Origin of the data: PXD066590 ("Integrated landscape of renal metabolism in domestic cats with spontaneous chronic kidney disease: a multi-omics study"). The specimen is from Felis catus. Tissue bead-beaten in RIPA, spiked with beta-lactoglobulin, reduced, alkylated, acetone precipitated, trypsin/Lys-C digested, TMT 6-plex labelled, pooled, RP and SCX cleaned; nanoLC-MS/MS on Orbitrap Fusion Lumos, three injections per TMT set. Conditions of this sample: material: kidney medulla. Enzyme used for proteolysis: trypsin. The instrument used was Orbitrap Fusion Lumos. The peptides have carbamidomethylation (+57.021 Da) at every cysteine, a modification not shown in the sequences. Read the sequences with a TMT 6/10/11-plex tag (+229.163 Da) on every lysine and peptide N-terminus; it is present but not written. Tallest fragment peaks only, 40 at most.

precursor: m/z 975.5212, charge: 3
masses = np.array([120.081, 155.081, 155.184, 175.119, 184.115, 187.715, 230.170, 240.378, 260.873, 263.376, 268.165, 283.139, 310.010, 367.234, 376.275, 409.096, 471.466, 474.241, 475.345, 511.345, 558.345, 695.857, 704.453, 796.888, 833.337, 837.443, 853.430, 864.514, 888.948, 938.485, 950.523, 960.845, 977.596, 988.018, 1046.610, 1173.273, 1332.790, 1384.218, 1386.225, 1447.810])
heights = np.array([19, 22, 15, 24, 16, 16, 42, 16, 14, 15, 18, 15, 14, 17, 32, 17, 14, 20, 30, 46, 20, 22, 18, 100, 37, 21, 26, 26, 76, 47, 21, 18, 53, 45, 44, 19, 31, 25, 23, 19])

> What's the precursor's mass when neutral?
2923.542 Da. Working: subtract the proton mass 1.00728 from the m/z, then multiply by 3.

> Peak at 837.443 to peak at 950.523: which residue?
The interval measures 113.080 and matches leucine or isoleucine (L/I), residue mass 113.084.

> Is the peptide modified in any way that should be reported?
The answer is no.

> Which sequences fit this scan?
EDEDDKTVSDLAVVLFETATLR (confident)

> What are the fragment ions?
y1+ (175.12); y7+ (837.44); y8+ (950.52); y12+ (1332.79); y13+ (1447.81); y17++ (1046.61); b2+ (474.24); b5+ (833.34); b8++ (695.86); b10++ (796.89); b11++ (853.43); b12++ (888.95); b13++ (938.49); b14++ (988.02); immonium F (120.08); tag ion (230.17)

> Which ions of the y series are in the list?
y1, y7, y8, y12, y13 and y17.